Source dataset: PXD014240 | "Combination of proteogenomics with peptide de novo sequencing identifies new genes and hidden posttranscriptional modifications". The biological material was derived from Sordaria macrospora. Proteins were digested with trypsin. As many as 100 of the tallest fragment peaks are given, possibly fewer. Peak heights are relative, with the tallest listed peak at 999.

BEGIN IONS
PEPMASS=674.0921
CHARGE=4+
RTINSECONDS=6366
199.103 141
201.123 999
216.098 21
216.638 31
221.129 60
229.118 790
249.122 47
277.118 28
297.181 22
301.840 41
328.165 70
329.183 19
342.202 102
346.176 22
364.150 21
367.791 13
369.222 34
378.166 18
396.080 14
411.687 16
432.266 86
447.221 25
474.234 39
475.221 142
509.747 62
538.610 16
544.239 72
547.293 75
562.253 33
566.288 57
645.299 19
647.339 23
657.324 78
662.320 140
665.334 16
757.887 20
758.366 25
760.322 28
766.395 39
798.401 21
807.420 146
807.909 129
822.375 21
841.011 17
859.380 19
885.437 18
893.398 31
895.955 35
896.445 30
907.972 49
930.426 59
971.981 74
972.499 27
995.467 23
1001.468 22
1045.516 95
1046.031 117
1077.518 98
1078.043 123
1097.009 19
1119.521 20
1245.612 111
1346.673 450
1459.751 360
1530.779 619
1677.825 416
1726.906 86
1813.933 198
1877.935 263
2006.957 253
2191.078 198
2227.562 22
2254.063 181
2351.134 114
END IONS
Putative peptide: DLLPTFESLM(+15.99)ALTNLAAVDDDTRR
Probability: 0.99
Runners-up: nothing close
Elemental formula: C115H189N31O41S
Calculated mass: 2692.3378 Da
Matched intensity: 75%
Backbone bonds with an ion: 17 of 23
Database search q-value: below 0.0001
Source protein: UNC-45/Cro1/She4 central domain-containing protein (SMACR_08804, A0A8S8ZGG1)
Neutral mass: 2692.339 Da
Stretches of unproven order: D1-L2, P4-T5, A17-D19, T22-R24
Ion assignments: 201.123 a2; 216.098 internal TN; 216.638 y3++; 221.129 internal TF-CO; 229.118 b2; 249.122 internal TF; 277.118 internal FE; 328.165 internal PTF-H2O; 329.183 internal LTN; 342.202 b3; 346.176 internal PTF; 364.150 internal FES; 378.166 internal TFE; 432.266 y3; 474.234 y8++; 475.221 internal PTFE; 509.747 y9++; 547.293 y4; 562.253 internal PTFES; 566.288 y10++; 645.299 y5-NH3; 662.320 y5; 760.322 y6-NH3; 798.401 b7-H2O; 859.380 y7-NH3; 885.437 b8-H2O; 895.955 y16++; 930.426 y8-NH3; 995.467 y18-NH3++; 1001.468 y9-NH3; 1077.518 y19++; 1119.521 y20-NH3++; 1245.612 y11; 1346.673 y12; 1459.751 y13; 1530.779 y14; 1677.825 y15; 1726.906 y16-CH4SO; 1813.933 y17-CH4SO; 1877.935 y17; 2006.957 y18